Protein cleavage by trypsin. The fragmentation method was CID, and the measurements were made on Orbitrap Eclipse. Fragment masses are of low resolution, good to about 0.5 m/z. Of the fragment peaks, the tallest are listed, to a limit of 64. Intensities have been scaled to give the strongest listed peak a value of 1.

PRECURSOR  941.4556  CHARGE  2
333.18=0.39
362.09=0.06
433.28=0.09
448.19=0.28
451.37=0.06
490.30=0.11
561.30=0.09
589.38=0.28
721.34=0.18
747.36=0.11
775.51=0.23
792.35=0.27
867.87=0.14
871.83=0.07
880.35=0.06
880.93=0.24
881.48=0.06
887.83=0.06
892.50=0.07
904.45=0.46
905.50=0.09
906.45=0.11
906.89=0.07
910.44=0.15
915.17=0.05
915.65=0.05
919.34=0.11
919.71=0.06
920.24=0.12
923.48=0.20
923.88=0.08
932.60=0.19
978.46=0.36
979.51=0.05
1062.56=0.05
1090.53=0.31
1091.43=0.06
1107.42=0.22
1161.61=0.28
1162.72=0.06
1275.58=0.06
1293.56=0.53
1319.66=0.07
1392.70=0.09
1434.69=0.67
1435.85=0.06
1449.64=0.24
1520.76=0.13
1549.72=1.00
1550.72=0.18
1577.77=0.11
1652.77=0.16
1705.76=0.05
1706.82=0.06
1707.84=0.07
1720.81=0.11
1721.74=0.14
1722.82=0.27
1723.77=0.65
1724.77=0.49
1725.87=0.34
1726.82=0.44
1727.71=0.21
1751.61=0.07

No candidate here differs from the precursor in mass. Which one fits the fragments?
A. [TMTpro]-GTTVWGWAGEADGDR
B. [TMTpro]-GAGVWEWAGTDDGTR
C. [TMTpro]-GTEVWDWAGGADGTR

B - [TMTpro]-GAGVWEWAGTDDGTR.

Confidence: confident
What each peak is:
- y3, 333.18
- b1, 362.09
- b2, 433.28
- y4, 448.19
- b3, 490.30
- a4, 561.30
- b4, 589.38
- y7, 721.34
- a5, 747.36
- b5, 775.51
- y8, 792.35
- b6, 904.45
- b6 M+1, 905.50
- p-H2O^2, 932.60
- y9, 978.46
- y9 M+1, 979.51
- a7, 1062.56
- b7, 1090.53
- b7 M+1, 1091.43
- y10, 1107.42
- b8, 1161.61
- b8 M+1, 1162.72
- y11-H2O, 1275.58
- y11, 1293.56
- b10, 1319.66
- y12, 1392.70
- b11, 1434.69
- b11 M+1, 1435.85
- y13, 1449.64
- y14, 1520.76
- b12, 1549.72
- b12 M+1, 1550.72
- b14, 1707.84